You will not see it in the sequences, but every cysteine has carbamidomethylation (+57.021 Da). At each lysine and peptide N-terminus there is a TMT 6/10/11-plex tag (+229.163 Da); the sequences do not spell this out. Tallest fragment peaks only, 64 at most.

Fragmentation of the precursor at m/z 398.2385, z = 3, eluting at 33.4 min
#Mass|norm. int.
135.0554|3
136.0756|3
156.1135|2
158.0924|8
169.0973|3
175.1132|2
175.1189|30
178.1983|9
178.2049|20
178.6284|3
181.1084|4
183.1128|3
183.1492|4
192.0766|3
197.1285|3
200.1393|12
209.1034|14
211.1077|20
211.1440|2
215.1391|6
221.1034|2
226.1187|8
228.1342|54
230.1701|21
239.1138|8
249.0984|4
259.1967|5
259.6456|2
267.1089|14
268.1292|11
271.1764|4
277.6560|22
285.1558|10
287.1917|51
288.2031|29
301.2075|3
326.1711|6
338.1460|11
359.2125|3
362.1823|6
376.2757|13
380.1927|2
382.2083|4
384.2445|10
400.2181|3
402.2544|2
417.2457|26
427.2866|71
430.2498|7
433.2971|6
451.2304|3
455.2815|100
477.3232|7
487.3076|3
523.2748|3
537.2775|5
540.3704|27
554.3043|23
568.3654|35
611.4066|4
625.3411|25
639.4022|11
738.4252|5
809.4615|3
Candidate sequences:
1. GPALAHELR, probability 0.99
Mods: only the fixed ones; Calculated mass: 1191.6927 Da; Error: +0.8 ppm; Explained intensity: 71%; Backbone bonds with an ion: 8 of 8; Peptide ends: one end was not made by the enzyme
Fragment ions: 158.0924 = y_1-17 | 169.0973 = internal PA | 175.1189 = y_1 | 181.1084 = internal AH-28 | 209.1034 = internal AH | 230.1701 = tag ion | 239.1138 = internal HE-28 | 249.0984 = internal HE-18 | 259.1967 = a_1 | 267.1089 = internal HE | 271.1764 = y_2-17 | 277.6560 = y_4^2+ | 287.1917 = b_1 | 288.2031 = y_2 | 338.1460 = internal AHE | 362.1823 = internal HEL-18 | 380.1927 = internal HEL | 384.2445 = b_2 | 400.2181 = y_3-17 | 417.2457 = y_3 | 427.2866 = a_3 | 451.2304 = internal LAHE | 455.2815 = b_3 | 537.2775 = y_4-17 | 540.3704 = a_4 | 554.3043 = y_4 | 568.3654 = b_4 | 611.4066 = a_5 | 625.3411 = y_5 | 639.4022 = b_5 | 738.4252 = y_6 | 809.4615 = y_7

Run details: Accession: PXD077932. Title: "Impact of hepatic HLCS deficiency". The material is from Mus musculus. Sample details: run type: fraction series; material: liver; genotype: Hlcs floxed; time: 24 h fasted; tmt mix: eGFP-injected control and iCre-injected Hlcs liver knockout; fraction: 16. Proteolysis was carried out with trypsin. Data were collected with HCD fragmentation on Orbitrap Fusion Lumos.